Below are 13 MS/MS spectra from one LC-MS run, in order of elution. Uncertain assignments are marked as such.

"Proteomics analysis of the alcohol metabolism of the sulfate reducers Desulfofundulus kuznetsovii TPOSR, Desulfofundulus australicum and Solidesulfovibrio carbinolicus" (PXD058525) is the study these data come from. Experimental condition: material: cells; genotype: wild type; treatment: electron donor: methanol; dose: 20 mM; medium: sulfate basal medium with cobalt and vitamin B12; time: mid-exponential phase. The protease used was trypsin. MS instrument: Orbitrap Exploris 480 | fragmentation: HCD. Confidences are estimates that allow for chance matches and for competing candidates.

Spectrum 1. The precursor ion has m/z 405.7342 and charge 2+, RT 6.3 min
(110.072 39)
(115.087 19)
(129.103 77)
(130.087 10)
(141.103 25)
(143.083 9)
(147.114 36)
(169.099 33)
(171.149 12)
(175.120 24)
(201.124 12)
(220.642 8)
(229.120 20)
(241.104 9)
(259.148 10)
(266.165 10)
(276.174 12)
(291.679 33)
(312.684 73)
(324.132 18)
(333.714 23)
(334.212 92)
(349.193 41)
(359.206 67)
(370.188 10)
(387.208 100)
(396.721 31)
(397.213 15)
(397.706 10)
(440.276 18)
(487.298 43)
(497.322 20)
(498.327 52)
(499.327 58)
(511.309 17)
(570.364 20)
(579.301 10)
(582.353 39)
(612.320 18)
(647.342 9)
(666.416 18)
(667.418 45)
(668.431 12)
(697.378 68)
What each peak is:
- 175.120: y1 +R
- 440.276: y3 +HK
- 511.309: y4 +A
- 582.353: y5 +A
- 291.679: y5++
- 697.378: y6 +D
- 349.193: y6++
- 229.120: b2 +ID
- 201.124: a2
- 110.072: H immonium
ID: IDAAHKR (85%)
Chemical formula: C34H59N13O10
Observed mass: 809.454 Da
Residues whose order the peaks leave open: H5-K6

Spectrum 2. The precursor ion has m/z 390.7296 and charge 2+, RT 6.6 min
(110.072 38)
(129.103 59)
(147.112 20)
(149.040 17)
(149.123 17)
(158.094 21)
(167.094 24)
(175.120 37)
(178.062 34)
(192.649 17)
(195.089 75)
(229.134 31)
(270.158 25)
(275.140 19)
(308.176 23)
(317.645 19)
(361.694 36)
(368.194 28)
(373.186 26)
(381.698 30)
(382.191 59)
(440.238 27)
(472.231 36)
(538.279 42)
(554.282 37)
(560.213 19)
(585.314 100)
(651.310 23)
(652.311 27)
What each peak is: none made
ID: unidentified
Observed mass: 779.445 Da

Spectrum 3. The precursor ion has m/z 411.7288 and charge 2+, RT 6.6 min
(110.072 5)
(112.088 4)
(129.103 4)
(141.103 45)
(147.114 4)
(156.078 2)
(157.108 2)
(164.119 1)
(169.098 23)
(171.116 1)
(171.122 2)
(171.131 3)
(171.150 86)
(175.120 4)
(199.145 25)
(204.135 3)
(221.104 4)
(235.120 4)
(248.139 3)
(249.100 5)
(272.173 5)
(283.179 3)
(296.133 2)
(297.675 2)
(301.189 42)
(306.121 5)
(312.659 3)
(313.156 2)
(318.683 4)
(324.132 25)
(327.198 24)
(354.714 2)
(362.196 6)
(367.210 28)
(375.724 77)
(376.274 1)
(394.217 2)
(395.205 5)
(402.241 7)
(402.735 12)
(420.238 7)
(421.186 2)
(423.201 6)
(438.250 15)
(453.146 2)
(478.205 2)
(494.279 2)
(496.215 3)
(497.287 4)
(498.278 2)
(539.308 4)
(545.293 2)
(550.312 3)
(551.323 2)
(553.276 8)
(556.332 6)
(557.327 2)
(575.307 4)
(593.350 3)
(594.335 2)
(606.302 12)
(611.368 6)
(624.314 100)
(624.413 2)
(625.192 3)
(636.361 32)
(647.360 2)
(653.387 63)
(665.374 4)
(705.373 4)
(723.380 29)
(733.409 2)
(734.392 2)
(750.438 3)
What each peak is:
- 147.114: y1 +K
- 204.135: y2 +G
- 301.189: y3 +P
- 438.250: y4 +H
- 553.276: y5 +D
- 624.314: y6 +A
- 312.659: y6++
- 723.380: y7 +V
- 362.196: y7++
- 199.145: b2 +VV
- 129.103: y1-H2O
- 283.179: y3-H2O
- 420.238: y4-H2O
- 606.302: y6-H2O
- 705.373: y7-H2O
- 171.150: a2
- 171.116: internal VA
- 235.120: internal HP
- 324.132: internal ADH
- 421.186: internal ADHP
- 423.201: internal VADH
- 110.072: H immonium
ID: VVADHPGK (99%)
Chemical formula: C36H59N11O11
Observed mass: 821.443 Da
Residues whose order the peaks leave open: none

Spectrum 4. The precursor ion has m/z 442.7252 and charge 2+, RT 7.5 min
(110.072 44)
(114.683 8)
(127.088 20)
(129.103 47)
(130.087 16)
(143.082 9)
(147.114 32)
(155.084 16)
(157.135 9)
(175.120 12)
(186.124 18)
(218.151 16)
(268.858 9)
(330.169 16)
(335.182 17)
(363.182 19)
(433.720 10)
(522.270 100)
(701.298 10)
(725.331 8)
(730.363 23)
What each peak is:
- 175.120: y1 +R
- 522.270: y4 +PYS
- 330.169: y5++ +H
- 730.363: y6 +A
- 155.084: b2 +GP
- 363.182: b4 +AH
- 127.088: a2
- 433.720: prec-H2O++
- 110.072: H immonium
ID: GPAHPYSR (80%)
Observed mass: 883.436 Da

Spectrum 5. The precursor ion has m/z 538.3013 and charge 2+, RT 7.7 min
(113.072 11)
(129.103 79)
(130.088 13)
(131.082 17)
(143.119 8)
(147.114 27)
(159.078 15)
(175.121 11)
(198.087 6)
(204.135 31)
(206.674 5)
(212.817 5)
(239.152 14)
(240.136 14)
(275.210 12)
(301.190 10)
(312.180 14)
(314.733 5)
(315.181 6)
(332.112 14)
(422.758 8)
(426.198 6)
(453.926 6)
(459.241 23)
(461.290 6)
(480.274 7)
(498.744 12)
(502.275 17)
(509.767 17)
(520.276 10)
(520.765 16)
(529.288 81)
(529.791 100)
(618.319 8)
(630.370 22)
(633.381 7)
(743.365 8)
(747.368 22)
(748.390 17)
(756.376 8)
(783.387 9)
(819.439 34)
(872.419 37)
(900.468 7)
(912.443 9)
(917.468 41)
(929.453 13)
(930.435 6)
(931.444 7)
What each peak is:
- 147.114: y1 +K
- 275.210: y2 +K
- 461.290: y3 +W
- 633.381: y5 +TA
- 819.439: y7 +AD
- 129.103: y1-H2O
- 130.088: y1-NH3
- 239.152: b2-H2O
- 240.136: b2-NH3
- 426.198: b4-NH3
- 783.387: b7-H2O
- 529.791: prec-NH3++
ID: QKADTAWKK (95%)
Chemical formula: C48H78N14O14
Observed mass: 1074.588 Da
Residues whose order the peaks leave open: Q1-K2, A3-D4, T5-A6

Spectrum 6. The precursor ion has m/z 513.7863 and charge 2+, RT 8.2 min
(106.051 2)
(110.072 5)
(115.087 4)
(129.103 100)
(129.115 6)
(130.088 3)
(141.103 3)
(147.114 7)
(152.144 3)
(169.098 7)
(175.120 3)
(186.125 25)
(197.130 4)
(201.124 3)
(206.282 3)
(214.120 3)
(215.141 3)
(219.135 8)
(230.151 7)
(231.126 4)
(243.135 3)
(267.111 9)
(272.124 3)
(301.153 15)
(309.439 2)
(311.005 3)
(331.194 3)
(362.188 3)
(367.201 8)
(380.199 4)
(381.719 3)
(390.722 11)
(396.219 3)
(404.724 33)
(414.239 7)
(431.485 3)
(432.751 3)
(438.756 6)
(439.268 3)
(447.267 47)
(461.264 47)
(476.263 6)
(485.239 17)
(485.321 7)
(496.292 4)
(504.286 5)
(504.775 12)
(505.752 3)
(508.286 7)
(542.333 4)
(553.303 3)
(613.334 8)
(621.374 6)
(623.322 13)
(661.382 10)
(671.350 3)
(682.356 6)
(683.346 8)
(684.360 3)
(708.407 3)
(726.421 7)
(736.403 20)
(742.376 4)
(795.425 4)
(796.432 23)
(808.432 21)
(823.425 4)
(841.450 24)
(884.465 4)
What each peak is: none made
ID: unidentified
Observed mass: 1025.558 Da

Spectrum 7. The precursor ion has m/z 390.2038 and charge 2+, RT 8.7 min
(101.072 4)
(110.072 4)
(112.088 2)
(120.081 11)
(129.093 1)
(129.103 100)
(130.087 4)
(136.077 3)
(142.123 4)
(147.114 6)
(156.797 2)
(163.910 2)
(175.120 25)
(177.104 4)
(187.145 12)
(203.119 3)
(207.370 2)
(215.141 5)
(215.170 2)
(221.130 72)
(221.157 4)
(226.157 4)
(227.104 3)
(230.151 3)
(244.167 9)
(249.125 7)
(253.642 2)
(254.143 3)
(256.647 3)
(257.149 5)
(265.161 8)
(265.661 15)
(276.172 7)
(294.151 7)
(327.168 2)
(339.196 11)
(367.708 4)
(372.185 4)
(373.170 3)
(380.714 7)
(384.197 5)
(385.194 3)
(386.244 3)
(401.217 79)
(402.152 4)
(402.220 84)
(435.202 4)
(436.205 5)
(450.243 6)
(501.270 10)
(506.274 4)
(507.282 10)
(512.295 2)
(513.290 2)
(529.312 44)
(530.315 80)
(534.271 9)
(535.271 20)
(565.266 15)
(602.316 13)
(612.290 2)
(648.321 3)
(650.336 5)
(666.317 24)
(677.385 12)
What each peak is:
- 147.114: y1 +K
- 294.151: y2 +M[+15.9949]
- 450.243: y4 +GV
- 565.266: y5 +D
- 666.317: y6 +T
- 215.141: b2 +IT
- 129.103: y1-H2O
- 130.087: y1-NH3
- 230.151: y2-CH4SO
- 386.244: y4-CH4SO
- 501.270: y5-CH4SO
- 602.316: y6-CH4SO
- 187.145: a2
ID: ITDGVM[+15.9949]K (90%)
Chemical formula: C32H58N8O12S
Observed mass: 778.393 Da
Residues whose order the peaks leave open: G4-V5

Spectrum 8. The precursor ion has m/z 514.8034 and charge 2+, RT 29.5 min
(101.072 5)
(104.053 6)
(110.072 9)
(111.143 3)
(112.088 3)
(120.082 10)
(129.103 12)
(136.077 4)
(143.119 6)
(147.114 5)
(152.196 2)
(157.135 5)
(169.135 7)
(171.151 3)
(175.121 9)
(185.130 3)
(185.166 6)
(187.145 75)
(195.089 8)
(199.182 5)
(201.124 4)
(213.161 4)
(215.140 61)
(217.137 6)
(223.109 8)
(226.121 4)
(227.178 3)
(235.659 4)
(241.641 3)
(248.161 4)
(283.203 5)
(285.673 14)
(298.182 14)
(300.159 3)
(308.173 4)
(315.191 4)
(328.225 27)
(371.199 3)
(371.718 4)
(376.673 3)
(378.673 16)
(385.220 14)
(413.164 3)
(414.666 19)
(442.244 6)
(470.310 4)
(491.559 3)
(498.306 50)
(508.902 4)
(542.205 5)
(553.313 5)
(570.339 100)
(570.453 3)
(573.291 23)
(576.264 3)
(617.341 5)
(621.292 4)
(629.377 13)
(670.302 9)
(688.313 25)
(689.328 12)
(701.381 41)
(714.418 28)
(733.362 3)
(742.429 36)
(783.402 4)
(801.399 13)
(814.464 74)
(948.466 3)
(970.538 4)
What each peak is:
- 175.121: y1 +R
- 570.339: y5
- 285.673: y5++
- 701.381: y6 +M
- 814.464: y7 +L
- 215.140: b2 +TL
- 328.225: b3 +L
- 553.313: y5-NH3
- 187.145: a2
- 199.182: internal LL-CO
- 226.121: internal PQ
- 227.178: internal LL
- 101.072: Q immonium
- 104.053: M immonium
- 112.088: R-NH3 immonium
ID: TLLMPQIGR (60%)
Observed mass: 1027.592 Da
Likely interfering peptide: LRDLPFLDMGHTK, 3+, precursor 514.94. Ions: y1 147.114, y2 248.161, b3 385.220, y4 442.244, b4 498.306, y6 688.313, b6 742.429, y7 801.399, y8 948.466, b8 970.538

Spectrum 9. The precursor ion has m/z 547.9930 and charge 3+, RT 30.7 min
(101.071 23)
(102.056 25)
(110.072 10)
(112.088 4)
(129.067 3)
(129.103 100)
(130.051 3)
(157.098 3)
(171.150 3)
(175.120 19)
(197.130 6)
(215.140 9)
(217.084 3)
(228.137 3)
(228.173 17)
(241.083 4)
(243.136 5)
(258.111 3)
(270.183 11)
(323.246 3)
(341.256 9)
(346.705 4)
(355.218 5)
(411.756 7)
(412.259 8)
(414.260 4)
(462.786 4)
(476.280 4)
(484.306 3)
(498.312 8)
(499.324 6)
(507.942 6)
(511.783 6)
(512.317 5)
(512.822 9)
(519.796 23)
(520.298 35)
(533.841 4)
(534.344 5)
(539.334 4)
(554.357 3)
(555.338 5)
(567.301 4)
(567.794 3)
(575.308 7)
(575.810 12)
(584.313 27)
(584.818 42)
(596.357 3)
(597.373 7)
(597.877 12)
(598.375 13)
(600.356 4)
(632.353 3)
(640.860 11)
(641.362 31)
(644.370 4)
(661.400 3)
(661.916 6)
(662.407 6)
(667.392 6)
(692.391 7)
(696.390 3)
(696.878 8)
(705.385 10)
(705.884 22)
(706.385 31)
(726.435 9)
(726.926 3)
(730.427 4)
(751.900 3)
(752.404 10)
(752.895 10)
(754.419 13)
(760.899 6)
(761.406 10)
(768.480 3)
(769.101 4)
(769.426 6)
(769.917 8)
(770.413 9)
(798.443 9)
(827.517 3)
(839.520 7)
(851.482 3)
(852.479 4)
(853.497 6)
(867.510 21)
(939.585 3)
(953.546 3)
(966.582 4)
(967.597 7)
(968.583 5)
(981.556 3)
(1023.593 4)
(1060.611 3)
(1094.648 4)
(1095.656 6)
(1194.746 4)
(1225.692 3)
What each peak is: none made
ID: none found
Observed mass: 1640.957 Da

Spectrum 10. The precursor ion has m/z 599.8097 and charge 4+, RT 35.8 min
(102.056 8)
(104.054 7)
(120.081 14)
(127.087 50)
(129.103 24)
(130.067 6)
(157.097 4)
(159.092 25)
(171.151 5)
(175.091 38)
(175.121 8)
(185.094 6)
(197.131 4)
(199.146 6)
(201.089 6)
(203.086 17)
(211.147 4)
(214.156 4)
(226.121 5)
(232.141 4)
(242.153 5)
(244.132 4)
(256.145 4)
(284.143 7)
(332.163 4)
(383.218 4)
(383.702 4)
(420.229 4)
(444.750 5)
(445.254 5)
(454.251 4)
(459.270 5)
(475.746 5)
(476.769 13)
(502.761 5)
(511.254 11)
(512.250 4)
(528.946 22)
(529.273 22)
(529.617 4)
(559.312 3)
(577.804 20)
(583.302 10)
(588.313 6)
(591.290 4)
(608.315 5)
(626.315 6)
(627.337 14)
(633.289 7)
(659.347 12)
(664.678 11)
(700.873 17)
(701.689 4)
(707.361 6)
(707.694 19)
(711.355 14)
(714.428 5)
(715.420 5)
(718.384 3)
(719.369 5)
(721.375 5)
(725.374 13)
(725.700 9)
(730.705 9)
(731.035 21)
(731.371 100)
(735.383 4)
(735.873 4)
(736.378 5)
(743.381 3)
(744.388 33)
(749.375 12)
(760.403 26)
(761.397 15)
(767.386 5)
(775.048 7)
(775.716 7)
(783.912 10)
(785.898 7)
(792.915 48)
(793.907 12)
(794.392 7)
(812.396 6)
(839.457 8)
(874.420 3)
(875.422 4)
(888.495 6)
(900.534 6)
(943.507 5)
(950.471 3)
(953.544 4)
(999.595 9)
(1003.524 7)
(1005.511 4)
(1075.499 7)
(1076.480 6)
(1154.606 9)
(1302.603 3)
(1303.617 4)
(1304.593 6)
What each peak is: none made
ID: no confident match
Observed mass: 2395.210 Da
Several fragments fit a peptide of similar m/z: AMAETLRGDMAELDKTAENIGR, 4+, precursor 598.80. Ions: y1 175.121, b2 203.086, y2 232.141, y4 459.270, y5 588.313, y6 659.347, y8 888.495, b10 1076.480

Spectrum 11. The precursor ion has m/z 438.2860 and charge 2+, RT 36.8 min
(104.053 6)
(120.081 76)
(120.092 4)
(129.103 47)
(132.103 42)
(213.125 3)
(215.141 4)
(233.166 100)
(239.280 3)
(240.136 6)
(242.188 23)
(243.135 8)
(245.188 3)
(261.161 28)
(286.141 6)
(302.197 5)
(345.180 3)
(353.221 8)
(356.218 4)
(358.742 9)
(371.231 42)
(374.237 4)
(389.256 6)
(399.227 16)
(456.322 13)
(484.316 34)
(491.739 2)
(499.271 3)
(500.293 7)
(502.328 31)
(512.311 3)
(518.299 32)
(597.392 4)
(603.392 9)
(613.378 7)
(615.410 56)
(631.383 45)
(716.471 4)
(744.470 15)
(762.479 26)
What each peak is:
- 132.103: y1 +L
- 245.188: y2 +I
- 502.328: y4 +KE
- 615.410: y5 +L
- 762.479: y6 +F
- 261.161: b2 +LF
- 631.383: b5 +LKE
- 744.470: b6 +I
- 356.218: y3-H2O
- 484.316: y4-H2O
- 613.378: b5-H2O
- 233.166: a2
- 603.392: a5
- 716.471: a6
- 215.141: internal EI-CO
- 242.188: internal LK
- 243.135: internal EI
- 353.221: internal LKE-H2O
- 371.231: internal LKE
- 389.256: internal FLK
- 518.299: internal FLKE
- 120.081: F immonium
ID: LFLKEIL (85%)
Chemical formula: C44H74N8O10
Observed mass: 874.557 Da
Residues whose order the peaks leave open: K4-E5

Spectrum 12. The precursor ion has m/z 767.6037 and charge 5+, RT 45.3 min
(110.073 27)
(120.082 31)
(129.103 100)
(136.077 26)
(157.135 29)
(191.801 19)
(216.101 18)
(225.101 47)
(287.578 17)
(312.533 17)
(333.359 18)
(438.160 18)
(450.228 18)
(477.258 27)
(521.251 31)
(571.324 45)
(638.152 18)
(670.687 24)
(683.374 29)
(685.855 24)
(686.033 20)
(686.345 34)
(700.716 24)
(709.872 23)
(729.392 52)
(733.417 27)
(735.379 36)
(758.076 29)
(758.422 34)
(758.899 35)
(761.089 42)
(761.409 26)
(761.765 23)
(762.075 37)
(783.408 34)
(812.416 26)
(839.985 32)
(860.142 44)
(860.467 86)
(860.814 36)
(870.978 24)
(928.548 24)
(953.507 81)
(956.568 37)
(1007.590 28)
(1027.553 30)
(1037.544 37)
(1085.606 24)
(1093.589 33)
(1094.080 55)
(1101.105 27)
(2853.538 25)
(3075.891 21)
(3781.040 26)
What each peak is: none made
ID: not identified
Observed mass: 3832.982 Da

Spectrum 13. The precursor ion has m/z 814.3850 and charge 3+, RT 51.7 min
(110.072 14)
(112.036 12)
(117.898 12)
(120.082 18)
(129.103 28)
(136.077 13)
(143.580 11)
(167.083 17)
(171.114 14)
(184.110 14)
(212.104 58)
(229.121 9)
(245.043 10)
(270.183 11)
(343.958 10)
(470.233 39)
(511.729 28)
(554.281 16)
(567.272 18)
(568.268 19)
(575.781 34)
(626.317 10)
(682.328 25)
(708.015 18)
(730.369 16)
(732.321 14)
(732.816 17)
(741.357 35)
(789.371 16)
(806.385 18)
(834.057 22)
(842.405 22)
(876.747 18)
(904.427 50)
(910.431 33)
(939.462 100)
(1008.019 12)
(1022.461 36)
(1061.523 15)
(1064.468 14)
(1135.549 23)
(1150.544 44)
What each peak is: none made
ID: not identified
Observed mass: 2440.133 Da